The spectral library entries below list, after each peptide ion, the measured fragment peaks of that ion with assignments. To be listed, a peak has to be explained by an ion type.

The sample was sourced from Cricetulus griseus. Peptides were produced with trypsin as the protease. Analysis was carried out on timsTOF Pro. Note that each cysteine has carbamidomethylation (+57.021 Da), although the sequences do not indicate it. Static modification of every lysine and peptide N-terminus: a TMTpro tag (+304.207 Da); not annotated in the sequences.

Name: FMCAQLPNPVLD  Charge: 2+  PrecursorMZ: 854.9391
120.082  12 "imm. F"; 408.224  11 "internal-PNPV";
443.251  22 "y_4"; 452.287  6 "b_1";
583.323  11 "b_2"; 654.345  24 "y_6";
743.354  20 "b_3"; 814.388  27 "b_4";
942.449  92 "b_5"; 1027.544  12 "a_6";
1055.532  100 "b_6"; 1266.630  19 "b_8";
1363.682  17 "b_9"
Probability correct: 99%

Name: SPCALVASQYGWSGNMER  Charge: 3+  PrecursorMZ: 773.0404
136.077  61 "imm. Y"; 175.119  13 "y_1";
364.250  10 "a_1"; 392.246  18 "b_1";
606.268  17 "y_5"; 649.331  22 "b_3";
720.367  100 "b_4"; 833.452  56 "b_5";
932.522  19 "b_6"; 936.399  46 "y_8";
1099.461  18 "y_9"; 1381.707  21 "b_10"
Probability correct: 99%

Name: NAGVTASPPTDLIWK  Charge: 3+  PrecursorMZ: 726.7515
159.092  23 "imm. W"; 411.189  33 "internal-PPTD";
419.259  10 "b_1"; 451.318  18 "y_1";
490.298  10 "b_2"; 524.268  11 "internal-PPTDL";
547.319  41 "b_3"; 637.394  100 "y_2";
646.378  49 "b_4"; 729.421  7 "b_5-H2O";
747.429  53 "b_5"; 750.483  33 "y_3";
800.444  10 "b_6-H2O"; 818.470  36 "b_6";
887.483  29 "b_7-H2O"; 905.496  73 "b_7"
Probability correct: 99%